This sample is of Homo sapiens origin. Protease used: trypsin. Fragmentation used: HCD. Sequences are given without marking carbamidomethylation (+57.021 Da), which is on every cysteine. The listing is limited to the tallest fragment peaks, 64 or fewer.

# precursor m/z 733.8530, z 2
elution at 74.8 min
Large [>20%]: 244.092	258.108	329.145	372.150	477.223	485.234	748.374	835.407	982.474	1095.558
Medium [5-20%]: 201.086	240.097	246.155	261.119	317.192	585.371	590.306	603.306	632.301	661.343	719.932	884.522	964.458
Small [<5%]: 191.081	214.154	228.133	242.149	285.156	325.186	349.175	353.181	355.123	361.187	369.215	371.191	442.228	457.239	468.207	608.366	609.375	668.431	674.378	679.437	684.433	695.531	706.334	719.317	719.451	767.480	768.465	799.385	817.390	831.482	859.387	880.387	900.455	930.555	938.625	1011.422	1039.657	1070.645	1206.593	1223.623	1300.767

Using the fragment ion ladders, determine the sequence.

At charge 2+, a precursor m/z of 733.8530 gives a neutral mass of 1465.691 Da.

y fragments, read from the C-terminus, starting with one water and one proton (19.018):
y2 246.155: +227.137 = a gap that could be A + R, or L/I + N, or Q + V
y3 317.192: +71.037 = A
y4 477.223: +160.031 = C(+57.02)
y5 590.306: +113.083 = L/I
y6 661.343: +71.037 = A
y7 748.374: +87.031 = S
y8 835.407: +87.033 = S
y9 982.474: +147.067 = F
y10 1095.558: +113.084 = L/I
y11 1223.623: +128.065 = Q
Remaining mass between the last y ion and MH+: 243.08 = a gap that could be D + Q, or E + N

Take a proton (1.007) as the start and read the b series from the N-terminus:
b2 244.092: +243.085 = a gap that could be D + Q, or E + N, or G + W
b3 372.150: +128.058 = Q
b4 485.234: +113.084 = L/I
b5 632.301: +147.067 = F

Result: {243.085}QLFSSALCA{227.137}, incomplete where a mass is shown. I and L are not distinguished.

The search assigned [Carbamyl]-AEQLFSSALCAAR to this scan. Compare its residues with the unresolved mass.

243.085: [Carbamyl]-AE, 243.086 by calculation
227.137: AR, 227.138 by calculation
Its calculated mass is 1465.698 Da, and the precursor gives 1465.691.

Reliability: firm, 99%
Annotated peaks: internal QL-28 at 214.154 | internal EQ-18 at 240.097 | internal QL at 242.149 | b2 at 244.092 | y2 at 246.155 | internal EQ at 258.108 | y3 at 317.192 | internal EQL-18 at 353.181 | b3-17 at 355.123 | internal EQL at 371.191 | b3 at 372.150 | a4 at 457.239 | b4-17 at 468.207 | y4 at 477.223 | b4 at 485.234 | y5 at 590.306 | y11-18^2 at 603.306 | b5 at 632.301 | y6 at 661.343 | y7 at 748.374 | y8-18 at 817.390 | y8 at 835.407 | b8-18 at 859.387 | y9-18 at 964.458 | y9 at 982.474 | y10 at 1095.558 | y11-17 at 1206.593 | y11 at 1223.623